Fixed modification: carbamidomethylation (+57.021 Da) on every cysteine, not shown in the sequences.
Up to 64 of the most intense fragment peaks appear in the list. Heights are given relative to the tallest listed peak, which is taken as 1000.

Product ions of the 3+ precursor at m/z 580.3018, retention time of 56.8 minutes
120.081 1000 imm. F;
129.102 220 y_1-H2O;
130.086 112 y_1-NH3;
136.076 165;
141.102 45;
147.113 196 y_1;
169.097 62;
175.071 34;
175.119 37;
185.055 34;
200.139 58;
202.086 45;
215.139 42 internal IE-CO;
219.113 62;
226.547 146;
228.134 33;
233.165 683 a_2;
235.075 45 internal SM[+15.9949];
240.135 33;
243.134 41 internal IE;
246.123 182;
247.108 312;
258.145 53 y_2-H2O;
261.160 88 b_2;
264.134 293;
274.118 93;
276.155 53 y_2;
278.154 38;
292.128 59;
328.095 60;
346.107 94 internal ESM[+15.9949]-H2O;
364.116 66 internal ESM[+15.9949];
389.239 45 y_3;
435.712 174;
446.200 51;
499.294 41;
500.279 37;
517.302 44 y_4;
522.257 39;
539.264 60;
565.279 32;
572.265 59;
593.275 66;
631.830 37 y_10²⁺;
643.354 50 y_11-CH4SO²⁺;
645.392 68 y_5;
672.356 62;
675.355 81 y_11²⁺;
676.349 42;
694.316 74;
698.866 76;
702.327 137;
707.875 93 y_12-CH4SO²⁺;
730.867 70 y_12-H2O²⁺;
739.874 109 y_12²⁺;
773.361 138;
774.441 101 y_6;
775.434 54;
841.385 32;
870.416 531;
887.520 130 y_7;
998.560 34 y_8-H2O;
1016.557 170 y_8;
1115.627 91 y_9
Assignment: FIESM[+15.9949]VEIEKQLEK (0.99)
Mods: oxidation on M5 | Theoretical neutral mass: 1737.8859 Da | Error: -1.3 ppm | Share of listed intensity explained: 52% | Bond coverage: 12 of 13 | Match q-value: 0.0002 | Source protein: Putative regulatory protein Ferpe_1962 (Ferpe_1962, H9UER7) | Location: 76-89 | Organism: Fervidobacterium pennivorans | Observed mass: 1737.884 Da
Looks chimeric with: QYPAYNFMK (2+, m/z 581.27): 278.15 y_2, 292.13 b_2, 539.26 y_4, 702.33 y_5, 773.36 y_6, 870.42 y_7

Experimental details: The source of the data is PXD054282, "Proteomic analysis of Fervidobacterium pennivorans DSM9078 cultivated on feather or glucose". The sample was prepared from Fervidobacterium pennivorans DSM 9078. Experimental condition: strain: DSM 9078; genome: CP003260. Proteins were cut into peptides with trypsin. Tandem mass spectra were obtained on Orbitrap Exploris 480.